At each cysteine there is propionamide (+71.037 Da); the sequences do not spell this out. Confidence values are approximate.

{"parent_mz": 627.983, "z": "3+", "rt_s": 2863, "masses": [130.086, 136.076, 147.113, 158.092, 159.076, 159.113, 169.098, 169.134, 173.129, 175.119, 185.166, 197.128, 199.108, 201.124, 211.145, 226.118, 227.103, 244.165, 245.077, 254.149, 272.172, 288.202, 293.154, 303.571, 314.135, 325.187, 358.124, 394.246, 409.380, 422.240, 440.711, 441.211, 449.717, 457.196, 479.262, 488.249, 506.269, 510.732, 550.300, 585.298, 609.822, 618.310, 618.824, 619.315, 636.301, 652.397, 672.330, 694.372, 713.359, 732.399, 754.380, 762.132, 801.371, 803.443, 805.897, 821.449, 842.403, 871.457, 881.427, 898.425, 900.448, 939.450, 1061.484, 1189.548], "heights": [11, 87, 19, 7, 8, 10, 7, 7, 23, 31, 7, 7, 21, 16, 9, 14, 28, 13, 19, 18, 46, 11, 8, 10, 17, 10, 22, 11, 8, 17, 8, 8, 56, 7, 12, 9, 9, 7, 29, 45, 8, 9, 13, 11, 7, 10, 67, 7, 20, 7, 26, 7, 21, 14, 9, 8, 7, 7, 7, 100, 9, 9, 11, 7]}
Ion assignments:
- 175.12: y1
- 272.17: y2
- 488.25: y4
- 585.30: y5
- 293.15: y5(2+)
- 672.33: y6
- 801.37: y7
- 898.43: y8
- 449.72: y8(2+)
- 1061.48: y9
- 1189.55: y11
- 805.90: y16(2+)
- 159.08: b2
- 821.45: b10
- 158.09: y1-NH3
- 440.71: y8-H2O(2+)
- 441.21: y8-NH3(2+)
- 636.30: y12-NH3(2+)
- 254.15: b3-H2O
- 422.24: b5-H2O
- 479.26: b6-H2O
- 732.40: b9-H2O
- 803.44: b10-H2O
- 244.17: a3
- 169.10: internal-PA
- 169.13: internal-PV-CO
- 173.13: internal-SL-CO
- 197.13: internal-PV
- 199.11: internal-PE-CO
- 201.12: internal-SL
- 211.15: internal-LP
- 226.12: internal-PAG
- 227.10: internal-PE
- 314.14: internal-PES
- 325.19: internal-AGPV
- 136.08: imm. Y
Candidate peptides:
1. ASLPAGPVGAYPESPSEPR, 99%
Chemical formula: C83H128N22O28
Monoisotopic mass: 1880.9268 Da
Explained intensity: 70%
Bond coverage: 11 of 18
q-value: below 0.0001
Protein match: Paralemmin 3 (PALM3, A0A3Q1LZW1)
Observed mass: 1880.927 Da

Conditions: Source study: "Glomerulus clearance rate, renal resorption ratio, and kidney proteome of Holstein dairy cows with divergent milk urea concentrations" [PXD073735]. The specimen is from Bos taurus. Sample conditions: strain: German Holstein; material: kidney cortex and medulla; medium: total mixed ration, 15% crude protein. Protease: trypsin. The instrument in this experiment was Q Exactive HF.